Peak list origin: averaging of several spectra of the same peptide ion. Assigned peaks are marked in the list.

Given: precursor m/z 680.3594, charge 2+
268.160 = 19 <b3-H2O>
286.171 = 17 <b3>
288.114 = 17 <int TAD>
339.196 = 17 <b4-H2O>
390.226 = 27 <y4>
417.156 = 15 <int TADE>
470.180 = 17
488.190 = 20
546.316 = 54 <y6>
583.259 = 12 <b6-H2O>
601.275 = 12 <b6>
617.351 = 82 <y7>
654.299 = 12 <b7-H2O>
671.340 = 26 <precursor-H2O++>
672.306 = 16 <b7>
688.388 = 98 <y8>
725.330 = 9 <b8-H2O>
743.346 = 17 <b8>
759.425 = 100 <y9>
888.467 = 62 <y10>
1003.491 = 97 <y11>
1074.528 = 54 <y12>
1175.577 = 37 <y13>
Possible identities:
1. ALTADEAAAGVTAAK	secure, 99%
Formula: C57H98N16O22
Matched intensity: 96%
Backbone bonds with an ion: 9 of 14
Order not fixed by the main ion series: A1-L2, G10-V11, T12-K15

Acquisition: Biological source: Zea mays. Fragmentation was carried out by CID.